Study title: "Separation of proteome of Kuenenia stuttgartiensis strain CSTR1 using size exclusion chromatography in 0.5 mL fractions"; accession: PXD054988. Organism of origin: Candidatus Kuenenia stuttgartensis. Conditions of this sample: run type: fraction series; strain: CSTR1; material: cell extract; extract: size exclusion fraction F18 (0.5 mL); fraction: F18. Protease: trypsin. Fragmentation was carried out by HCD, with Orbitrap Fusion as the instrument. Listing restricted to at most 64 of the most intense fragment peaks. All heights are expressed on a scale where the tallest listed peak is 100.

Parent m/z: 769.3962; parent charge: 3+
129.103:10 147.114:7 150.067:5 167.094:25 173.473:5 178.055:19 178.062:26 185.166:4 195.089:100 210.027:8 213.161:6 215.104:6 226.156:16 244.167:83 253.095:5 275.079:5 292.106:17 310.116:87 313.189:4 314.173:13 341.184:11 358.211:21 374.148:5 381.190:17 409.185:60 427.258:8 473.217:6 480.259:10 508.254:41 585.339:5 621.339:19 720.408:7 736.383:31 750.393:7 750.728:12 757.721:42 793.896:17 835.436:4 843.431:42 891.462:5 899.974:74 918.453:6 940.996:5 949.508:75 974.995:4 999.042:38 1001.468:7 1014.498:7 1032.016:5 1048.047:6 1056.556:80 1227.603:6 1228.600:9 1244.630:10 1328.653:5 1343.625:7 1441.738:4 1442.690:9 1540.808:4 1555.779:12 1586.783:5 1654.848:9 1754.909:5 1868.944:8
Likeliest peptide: GHDVVIVDNLSTGREENINPK
Probability: 99%
Close rivals: none
Mods: none
Calculated monoisotopic mass: 2305.1662 Da
Share of listed intensity explained: 84%
Bond coverage: 16 of 20
Taxon: Kuenenia stuttgartiensis
Peak identities:
* 195.089 = b2
* 310.116 = b3
* 244.167 = y2
* 1056.556 = y9
* 949.508 = y17++
* 899.974 = y16++
* 409.185 = b4
* 843.431 = y7
* 508.254 = b5
* 999.042 = y18++
* 736.383 = y13++
* 167.094 = a2
* 358.211 = y3
* 621.339 = b6
* 793.896 = y14++
* 292.106 = b3-H2O
* 381.190 = a4
* 226.156 = y2-H2O
* 314.173 = internal-DVV
* 750.728 = y20+++ M+1
* 341.184 = y3-NH3
* 480.259 = a5
* 1244.630 = y11
* 129.103 = y1-H2O
* 1228.600 = y11-NH3 M+1
* 427.258 = internal-DVVI
* 750.393 = y20+++
* 720.408 = b7
* 147.114 = y1
* 215.104 = internal-DV
* 1048.047 = y19-NH3++
* 1227.603 = y11-NH3
* 918.453 = b17++
* 213.161 = internal-VI
* 1032.016 = b19++
* 1586.783 = y14
* 585.339 = y5
* 940.996 = y17-NH3++
* 891.462 = y16-NH3++
* 253.095 = internal-HD
* 974.995 = b18++
* 185.166 = internal-VI-CO
* 835.436 = b8